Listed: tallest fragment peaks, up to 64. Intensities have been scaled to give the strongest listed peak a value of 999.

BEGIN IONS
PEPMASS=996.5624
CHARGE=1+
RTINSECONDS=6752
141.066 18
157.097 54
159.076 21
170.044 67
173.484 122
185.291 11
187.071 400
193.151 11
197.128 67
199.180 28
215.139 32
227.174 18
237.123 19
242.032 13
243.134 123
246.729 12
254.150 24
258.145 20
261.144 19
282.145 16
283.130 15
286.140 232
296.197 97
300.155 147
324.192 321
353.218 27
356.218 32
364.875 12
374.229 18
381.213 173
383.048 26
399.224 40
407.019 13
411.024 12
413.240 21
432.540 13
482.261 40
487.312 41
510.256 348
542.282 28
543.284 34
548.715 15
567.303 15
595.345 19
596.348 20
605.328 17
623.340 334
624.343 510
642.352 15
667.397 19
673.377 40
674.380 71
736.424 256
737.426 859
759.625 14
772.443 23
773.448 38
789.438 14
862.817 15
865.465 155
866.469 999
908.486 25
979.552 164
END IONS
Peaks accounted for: y2 (261.144); y3 (374.229); y4 (487.312); y6 (673.377); y7 (772.443); b3 (324.192); b4 (381.213); b5 (510.256); b6 (623.340); b7 (736.424); b8 (865.465); y2-H2O (243.134); y3-H2O (356.218); b6-H2O (605.328); a2 (197.128); a3 (296.197); a4 (353.218); a5 (482.261); a6 (595.345); GEL-H2O internal (282.145); VGE internal (286.140); GEL internal (300.155); LVGE internal (399.224); GELL internal (413.240)
Candidates:
* (pyro)-QLVGELLEL 0.99
Modified residues: cyclisation to pyroglutamate on the N-terminus | Error: +1.2 ppm | Cleavages seen: 7 of 8 | Taxon: Homo sapiens | Observed mass: 995.555 Da

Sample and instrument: The specimen is from Homo sapiens. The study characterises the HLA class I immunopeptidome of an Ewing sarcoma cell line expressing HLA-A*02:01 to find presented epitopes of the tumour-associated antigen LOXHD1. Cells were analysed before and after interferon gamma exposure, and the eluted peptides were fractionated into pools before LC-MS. Data were acquired on peptides that had not been treated with a protease. The mass spectrometer used was Orbitrap Fusion, with HCD as the fragmentation method.